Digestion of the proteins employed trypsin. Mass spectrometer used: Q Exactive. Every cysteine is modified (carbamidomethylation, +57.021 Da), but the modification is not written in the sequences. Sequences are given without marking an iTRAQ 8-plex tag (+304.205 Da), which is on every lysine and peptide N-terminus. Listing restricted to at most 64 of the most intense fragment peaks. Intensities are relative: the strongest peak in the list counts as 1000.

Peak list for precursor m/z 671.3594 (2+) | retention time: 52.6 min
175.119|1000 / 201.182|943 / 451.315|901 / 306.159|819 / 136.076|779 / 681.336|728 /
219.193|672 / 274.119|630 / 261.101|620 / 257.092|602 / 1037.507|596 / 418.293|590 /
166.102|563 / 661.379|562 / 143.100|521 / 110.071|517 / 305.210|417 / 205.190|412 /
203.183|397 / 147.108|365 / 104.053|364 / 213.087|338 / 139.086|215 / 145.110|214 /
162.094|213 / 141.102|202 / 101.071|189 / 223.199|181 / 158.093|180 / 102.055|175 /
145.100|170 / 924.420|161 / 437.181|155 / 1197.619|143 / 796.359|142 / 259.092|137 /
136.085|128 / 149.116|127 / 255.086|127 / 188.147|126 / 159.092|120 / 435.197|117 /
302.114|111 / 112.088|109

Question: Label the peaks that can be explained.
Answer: {"101.071": "imm Q", "102.055": "imm E", "104.053": "imm M", "112.088": "imm R-NH3", "158.093": "y1-NH3", "175.119": "y1", "305.210": "intact tag", "306.159": "y2", "418.293": "b1", "435.197": "y3", "661.379": "b3", "681.336": "y5", "796.359": "y6", "924.420": "y7"}

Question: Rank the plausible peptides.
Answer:
* LQDVFEMR (prob. 0.99)

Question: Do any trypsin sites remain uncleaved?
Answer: None present.

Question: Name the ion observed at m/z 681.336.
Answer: m/z 681.336 is identified as y5, representing the last 5 residues (VFEMR), charge 1+.